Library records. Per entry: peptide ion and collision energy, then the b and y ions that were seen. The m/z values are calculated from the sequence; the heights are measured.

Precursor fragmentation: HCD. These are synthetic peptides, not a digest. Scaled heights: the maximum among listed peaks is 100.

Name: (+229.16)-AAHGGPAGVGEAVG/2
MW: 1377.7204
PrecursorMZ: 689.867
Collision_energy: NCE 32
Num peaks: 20
175.11 3 y2
246.14 1 y3
301.21 1 b1
372.24 4 b2
396.22 16 b7++
424.73 64 b8++
474.27 49 b9++
502.78 32 b10++
509.30 11 b3
566.32 5 b4
567.30 94 b11++
602.82 100 b12++
623.35 12 b5
652.35 11 b13++
791.44 6 b7
848.46 5 b8
947.53 5 b9
1004.55 2 b10
1133.59 1 b11
1204.63 1 b12

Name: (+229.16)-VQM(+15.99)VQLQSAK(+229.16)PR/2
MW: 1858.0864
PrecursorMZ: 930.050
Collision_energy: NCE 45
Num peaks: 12
175.12 24 y1
272.17 27 y2
329.24 100 b1
457.30 87 b2
604.33 6 b3
629.43 8 y3
700.47 13 y4
787.50 18 y5
915.56 13 y6
1028.64 17 y7
1156.70 15 y8
1255.77 19 y9

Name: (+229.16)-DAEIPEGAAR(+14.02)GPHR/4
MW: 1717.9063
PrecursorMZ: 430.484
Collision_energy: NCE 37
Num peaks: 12
175.12 22 y1
345.20 10 b1
354.52 9 y10+++
389.73 1 y7++
409.23 3 y3
416.23 27 b2
418.24 33 y8++
466.25 10 y4
482.76 39 y9++
531.28 58 y10++
545.28 100 b3
658.36 10 b4

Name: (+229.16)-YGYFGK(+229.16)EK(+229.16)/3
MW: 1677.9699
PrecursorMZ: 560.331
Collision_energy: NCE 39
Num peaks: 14
376.28 51 y1
393.23 51 b1
431.79 8 y3++
450.26 27 b2
460.30 18 y4++
505.32 26 y2
533.84 37 y5++
587.84 11 b6++
613.32 26 b3
615.37 25 y6++
643.88 100 y7++
652.36 15 b7++
919.60 6 y4
1066.67 6 y5

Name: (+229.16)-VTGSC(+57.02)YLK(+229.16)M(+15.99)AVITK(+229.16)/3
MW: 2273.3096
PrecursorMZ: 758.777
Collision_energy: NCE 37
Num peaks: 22
329.24 73 b1
376.28 85 y1
430.29 27 b2
477.32 64 y2
487.31 12 b3
574.34 11 b4
590.41 70 y3
632.91 9 y7++
684.39 100 b8++
689.48 36 y4
734.37 22 b5
760.51 47 y5
770.98 4 y9++
793.43 18 b10++
842.96 21 b11++
897.43 29 b6
899.50 15 b12++
923.02 6 y12++
950.03 10 b13++
973.55 26 y13++
1010.52 31 b7
1899.05 4 b13

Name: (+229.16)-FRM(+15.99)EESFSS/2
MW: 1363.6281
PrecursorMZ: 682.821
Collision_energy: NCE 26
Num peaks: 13
106.05 4 y1
193.08 35 y2
340.15 6 y3
405.21 14 b4++
469.73 25 b5++
513.25 16 b6++
533.34 5 b2
586.78 48 b7++
630.30 100 b8++
809.42 4 b4
938.46 5 b5
1025.49 11 b6
1172.56 12 b7

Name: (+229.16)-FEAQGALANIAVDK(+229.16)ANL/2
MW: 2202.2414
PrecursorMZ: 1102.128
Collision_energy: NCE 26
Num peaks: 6
674.44 100 y4
944.04 50 b14++
946.52 50 b7
959.57 50 y7
979.56 100 b15++
1036.58 100 b16++

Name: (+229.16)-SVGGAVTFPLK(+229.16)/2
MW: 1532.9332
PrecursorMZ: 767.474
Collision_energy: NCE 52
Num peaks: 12
317.20 100 b1
376.28 43 y1
416.27 29 b2
473.29 32 b3
489.36 10 y2
530.31 82 b4
586.41 18 y3
601.35 69 b5
700.42 20 b6
733.48 2 y4
801.47 5 b7
834.53 2 y5